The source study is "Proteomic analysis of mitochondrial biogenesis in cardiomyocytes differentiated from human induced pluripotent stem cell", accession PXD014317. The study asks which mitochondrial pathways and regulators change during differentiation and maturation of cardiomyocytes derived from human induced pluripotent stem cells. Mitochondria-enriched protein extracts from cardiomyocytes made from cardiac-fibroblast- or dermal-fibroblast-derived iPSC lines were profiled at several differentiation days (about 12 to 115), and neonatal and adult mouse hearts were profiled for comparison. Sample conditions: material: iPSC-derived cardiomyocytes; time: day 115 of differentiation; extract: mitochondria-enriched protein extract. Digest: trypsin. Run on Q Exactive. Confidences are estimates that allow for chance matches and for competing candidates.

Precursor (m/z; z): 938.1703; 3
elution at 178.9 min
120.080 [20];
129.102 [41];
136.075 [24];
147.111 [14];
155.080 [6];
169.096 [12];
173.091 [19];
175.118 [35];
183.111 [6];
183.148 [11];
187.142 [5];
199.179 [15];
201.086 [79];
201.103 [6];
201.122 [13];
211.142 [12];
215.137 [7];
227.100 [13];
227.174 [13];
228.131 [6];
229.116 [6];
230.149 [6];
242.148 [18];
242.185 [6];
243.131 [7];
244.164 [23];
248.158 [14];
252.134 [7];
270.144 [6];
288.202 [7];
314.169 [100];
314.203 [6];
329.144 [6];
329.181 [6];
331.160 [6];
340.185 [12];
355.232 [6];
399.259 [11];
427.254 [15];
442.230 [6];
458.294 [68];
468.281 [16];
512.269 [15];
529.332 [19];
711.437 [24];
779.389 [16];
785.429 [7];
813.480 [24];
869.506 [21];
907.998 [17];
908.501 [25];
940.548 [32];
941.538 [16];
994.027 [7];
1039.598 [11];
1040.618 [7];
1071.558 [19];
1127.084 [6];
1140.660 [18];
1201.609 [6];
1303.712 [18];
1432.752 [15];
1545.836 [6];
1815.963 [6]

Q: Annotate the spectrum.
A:
  147.111 y(1)+
  244.164 y(2)+
  711.437 y(6)+
  869.506 y(8)+
  940.548 y(9)+
  1039.598 y(10)+
  1140.660 y(11)+
  1303.712 y(12)+
  1432.752 y(13)+
  1545.836 y(14)+
  907.998 y(17)++
  994.027 y(19)++
  201.086 b(2)+
  314.169 b(3)+
  427.254 b(4)+
  129.102 y(1)-H2O+
  355.232 y(3)-NH3+
  1071.558 y(21)-NH3++
  173.091 a(2)+
  399.259 a(4)+
  169.096 internal PA
  183.111 internal VT-H2O
  187.142 internal TL-CO
  199.179 internal LI-CO
  201.122 internal VT
  215.137 internal TL
  227.100 internal PE
  227.174 internal LI
  228.131 internal QV
  242.148 internal IQ
  242.185 internal LK
  243.131 internal EL
  252.134 internal PAT-H2O
  270.144 internal PAT
  329.181 internal QVT
  340.185 internal PEL
  468.281 internal PELK
  512.269 internal PATLE
  136.075 immonium Y
  908.501 y(17)++ isotope

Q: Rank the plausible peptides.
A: AELIQVTAGDPATLEYTVAGTPELKPK
Match confidence: 99%
Competing matches: none in contention

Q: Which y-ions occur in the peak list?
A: y1, y2, y6, y8, y9, y10, y11, y12, y13, y14, y17 and y19.

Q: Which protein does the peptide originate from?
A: Titin (TTN, Q8WZ42, Homo sapiens), residues 4950 to 4976.

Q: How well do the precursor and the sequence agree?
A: Taking 938.1708 as the calculated m/z, the error equals -0.5 ppm.

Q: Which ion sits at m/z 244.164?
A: Peak at m/z 244.164, assigned y(2)+: the last 2 residues (PK), charge 1+.